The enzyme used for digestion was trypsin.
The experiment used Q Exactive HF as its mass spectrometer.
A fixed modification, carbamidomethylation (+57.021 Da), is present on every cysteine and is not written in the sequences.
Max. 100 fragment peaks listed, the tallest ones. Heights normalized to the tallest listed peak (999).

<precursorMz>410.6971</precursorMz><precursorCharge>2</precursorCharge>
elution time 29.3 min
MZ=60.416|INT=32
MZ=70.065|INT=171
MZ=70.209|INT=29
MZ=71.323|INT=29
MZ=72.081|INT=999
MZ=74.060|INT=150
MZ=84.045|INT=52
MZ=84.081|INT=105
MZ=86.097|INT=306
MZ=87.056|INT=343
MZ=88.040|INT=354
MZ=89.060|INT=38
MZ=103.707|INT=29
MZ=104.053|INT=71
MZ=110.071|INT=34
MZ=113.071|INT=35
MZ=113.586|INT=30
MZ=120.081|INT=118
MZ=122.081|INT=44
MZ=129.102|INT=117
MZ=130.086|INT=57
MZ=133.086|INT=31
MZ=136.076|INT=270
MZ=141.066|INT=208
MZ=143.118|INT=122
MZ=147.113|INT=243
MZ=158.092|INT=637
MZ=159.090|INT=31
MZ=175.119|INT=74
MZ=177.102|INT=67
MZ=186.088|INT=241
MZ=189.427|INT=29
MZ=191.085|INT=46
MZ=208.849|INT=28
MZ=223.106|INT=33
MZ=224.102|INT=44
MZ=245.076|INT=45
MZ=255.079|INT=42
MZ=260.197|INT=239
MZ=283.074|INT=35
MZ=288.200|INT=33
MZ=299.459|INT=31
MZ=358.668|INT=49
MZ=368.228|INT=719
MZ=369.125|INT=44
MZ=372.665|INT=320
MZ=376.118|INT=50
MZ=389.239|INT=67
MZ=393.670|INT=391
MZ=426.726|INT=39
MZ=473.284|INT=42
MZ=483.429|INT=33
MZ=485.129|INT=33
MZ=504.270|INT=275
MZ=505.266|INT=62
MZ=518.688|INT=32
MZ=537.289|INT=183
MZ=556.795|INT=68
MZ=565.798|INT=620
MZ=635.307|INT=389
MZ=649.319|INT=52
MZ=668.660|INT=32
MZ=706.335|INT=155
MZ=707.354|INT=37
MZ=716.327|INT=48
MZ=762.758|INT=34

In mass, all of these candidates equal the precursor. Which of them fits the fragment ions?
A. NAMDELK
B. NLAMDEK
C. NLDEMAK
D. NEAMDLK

A. b and y ions matched in the spectrum: 7 for A, 2 for B, 2 for C and 3 for D.

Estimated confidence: secure, 99%
Marked peaks: 147.113 -> y1, 260.197 -> y2, 389.239 -> y3, 504.270 -> y4, 635.307 -> y5, 706.335 -> y6, 186.088 -> b2, 129.102 -> y1-H2O, 130.086 -> y1-NH3, 87.056 -> a1, 158.092 -> a2, 376.118 -> int(MDE), 84.045 -> immonium E-H2O, 84.081 -> immonium K-NH3, 86.097 -> immonium L/I, 88.040 -> immonium D, 104.053 -> immonium M